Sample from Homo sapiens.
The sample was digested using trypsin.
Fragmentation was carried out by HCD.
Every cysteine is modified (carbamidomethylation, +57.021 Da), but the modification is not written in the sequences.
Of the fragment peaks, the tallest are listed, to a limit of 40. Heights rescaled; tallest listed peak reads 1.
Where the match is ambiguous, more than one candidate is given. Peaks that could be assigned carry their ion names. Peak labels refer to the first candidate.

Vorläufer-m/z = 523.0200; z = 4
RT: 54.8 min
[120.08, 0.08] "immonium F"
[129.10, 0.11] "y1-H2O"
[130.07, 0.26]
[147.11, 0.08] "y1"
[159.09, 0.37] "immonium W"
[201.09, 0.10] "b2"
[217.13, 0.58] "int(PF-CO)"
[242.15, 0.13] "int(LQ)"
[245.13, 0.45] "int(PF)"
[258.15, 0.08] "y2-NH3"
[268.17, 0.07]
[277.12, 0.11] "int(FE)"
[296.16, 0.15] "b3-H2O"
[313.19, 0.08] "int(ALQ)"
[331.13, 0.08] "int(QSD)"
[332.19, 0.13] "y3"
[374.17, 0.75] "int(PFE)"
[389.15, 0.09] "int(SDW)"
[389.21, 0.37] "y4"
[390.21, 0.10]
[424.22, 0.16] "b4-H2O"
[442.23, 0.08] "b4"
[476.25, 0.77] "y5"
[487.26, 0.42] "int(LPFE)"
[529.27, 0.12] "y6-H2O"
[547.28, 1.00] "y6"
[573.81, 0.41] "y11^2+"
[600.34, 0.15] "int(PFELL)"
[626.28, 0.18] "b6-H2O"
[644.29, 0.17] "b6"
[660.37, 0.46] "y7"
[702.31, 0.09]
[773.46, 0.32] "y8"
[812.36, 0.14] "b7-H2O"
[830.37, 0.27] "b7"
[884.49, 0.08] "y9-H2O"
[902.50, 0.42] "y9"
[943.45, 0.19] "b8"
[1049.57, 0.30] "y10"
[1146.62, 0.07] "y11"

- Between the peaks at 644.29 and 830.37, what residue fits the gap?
  Gap of 186.08 observed, consistent with residue mass 186.08 for tryptophan (W).

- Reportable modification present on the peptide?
  Modifications to report: none.

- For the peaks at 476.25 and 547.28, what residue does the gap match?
  Spacing 71.03 -> alanine (A), residue mass 71.04.

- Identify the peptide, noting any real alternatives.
  EALQSDWLPFELLASGGQK 0.99

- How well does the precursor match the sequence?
  Theoretical m/z 523.0205; mass error -0.9 ppm.

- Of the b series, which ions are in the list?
  b2, b4, b6, b7 and b8.

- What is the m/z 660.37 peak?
  m/z 660.37 is assigned as y7, that is, the last 7 residues (LASGGQK), charge 1+.